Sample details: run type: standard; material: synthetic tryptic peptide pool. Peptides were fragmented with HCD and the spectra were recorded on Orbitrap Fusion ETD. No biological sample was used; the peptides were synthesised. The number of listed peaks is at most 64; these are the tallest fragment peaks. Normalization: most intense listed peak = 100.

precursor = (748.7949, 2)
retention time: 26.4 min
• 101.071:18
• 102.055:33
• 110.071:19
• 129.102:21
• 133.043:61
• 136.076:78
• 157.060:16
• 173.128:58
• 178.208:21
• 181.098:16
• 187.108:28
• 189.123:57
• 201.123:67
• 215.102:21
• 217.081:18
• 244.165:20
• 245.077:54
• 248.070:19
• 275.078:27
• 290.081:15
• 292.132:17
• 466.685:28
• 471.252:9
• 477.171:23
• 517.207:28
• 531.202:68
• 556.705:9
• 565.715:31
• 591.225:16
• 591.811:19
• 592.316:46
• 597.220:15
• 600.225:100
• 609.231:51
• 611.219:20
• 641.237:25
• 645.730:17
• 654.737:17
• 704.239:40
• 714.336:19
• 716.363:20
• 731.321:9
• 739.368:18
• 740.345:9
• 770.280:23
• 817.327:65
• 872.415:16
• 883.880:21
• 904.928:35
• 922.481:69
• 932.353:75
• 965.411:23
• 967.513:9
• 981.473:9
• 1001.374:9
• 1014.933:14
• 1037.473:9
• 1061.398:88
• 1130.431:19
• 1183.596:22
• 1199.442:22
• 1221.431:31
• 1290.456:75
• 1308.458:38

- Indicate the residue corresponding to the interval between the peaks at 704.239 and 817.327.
  With a residue mass of 113.084, leucine or isoleucine (L/I) matches the gap of 113.088.

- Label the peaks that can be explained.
  189.123 y2 +LG | 292.132 b2 +YQ | 704.239 b5 +C[+57.0215]HD | 817.327 b6 +I | 932.353 b7 +D | 466.685 b7++ | 1061.398 b8 +E | 531.202 b8++ | 1221.431 b9 +C[+57.0215] | 611.219 b9++ | 1308.458 b10 +S | 654.737 b10++ | 1290.456 b10-H2O | 645.730 b10-H2O++ | 101.071 Imm-Q | 102.055 Imm-E | 110.071 Imm-H | 133.043 Imm-C(cam) | 136.076 Imm-Y

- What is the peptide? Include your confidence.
  #1 YQC[+57.0215]HDIDEC[+57.0215]SLG 0.99

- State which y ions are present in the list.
  y2.

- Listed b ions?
  b2, b5, b6, b7, b8, b9 and b10.